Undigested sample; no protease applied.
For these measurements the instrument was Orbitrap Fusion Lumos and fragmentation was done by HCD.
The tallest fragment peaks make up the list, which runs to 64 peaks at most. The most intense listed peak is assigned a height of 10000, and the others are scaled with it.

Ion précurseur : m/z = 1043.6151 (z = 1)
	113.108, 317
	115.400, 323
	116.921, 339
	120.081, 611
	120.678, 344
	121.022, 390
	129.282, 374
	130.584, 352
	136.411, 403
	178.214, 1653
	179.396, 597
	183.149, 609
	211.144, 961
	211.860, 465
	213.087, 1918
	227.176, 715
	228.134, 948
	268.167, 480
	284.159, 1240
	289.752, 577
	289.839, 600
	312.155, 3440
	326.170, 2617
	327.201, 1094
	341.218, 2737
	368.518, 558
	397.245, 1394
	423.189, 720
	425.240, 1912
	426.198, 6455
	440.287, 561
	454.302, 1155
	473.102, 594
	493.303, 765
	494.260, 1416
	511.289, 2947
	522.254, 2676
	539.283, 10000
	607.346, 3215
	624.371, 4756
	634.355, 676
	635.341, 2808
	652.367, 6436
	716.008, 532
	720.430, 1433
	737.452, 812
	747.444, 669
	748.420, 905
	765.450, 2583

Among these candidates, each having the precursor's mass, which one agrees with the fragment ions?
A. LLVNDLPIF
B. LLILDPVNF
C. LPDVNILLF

Candidate C, LPDVNILLF.

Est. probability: 99%
Matched peaks:
- b2, 211.14
- b3, 326.17
- b4, 425.24
- b5, 539.28
- b6, 652.37
- b7, 765.45
- b5-NH3, 522.25
- b6-H2O, 634.36
- b6-NH3, 635.34
- b7-H2O, 747.44
- b7-NH3, 748.42
- a2, 183.15
- a4, 397.25
- a5, 511.29
- a6, 624.37
- a7, 737.45
- PD internal, 213.09
- IL internal, 227.18
- NI internal, 228.13
- PDV internal, 312.16
- VNI internal, 327.20
- NIL internal, 341.22
- PDVN internal, 426.20
- VNIL internal, 440.29
- NILL internal, 454.30
- immonium F, 120.08